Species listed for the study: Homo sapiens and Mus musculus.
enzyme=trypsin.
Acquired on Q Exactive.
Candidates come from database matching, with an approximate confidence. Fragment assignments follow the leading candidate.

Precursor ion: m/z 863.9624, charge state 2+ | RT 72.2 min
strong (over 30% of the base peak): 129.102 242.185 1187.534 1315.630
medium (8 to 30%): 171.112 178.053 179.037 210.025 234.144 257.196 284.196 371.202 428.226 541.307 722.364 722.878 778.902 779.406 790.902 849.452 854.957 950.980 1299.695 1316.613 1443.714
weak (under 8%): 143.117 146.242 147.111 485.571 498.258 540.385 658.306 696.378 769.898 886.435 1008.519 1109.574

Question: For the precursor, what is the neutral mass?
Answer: Neutral mass = 2 × (m/z − 1.00728) = 1725.910 Da.

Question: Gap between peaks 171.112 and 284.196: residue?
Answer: A gap of 113.084 fits leucine or isoleucine (L/I), residue mass 113.084.

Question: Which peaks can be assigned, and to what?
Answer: 129.102 (y1-H2O), 143.117 (a2), 147.111 (y1), 171.112 (b2), 234.144 (y2), 242.185 (int. LK), 257.196 (int. KK), 284.196 (b3), 371.202 (y3), 428.226 (y4), 540.385 (b5), 541.307 (y5), 658.306 (y12^2+), 722.364 (y13^2+), 769.898 (y14-H2O^2+), 778.902 (y14^2+), 779.406 (y14^2+ isotope), 790.902 (b15^2+), 854.957 (precursor-H2O^2+), 886.435 (y8), 1187.534 (y11), 1299.695 (b12), 1315.630 (y12), 1443.714 (y13)

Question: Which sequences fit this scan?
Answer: GILKKGDECELLGHSK - secure, 99%

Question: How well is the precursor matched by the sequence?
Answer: With a calculated m/z of 863.9615, the error comes to +1.1 ppm.

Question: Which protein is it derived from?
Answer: Elongation factor Tu, mitochondrial (TUFM, P49411, Homo sapiens), residues 285 to 300.

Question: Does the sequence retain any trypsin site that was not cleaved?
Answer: Missed cleavage count: 2; located after K4 and K5.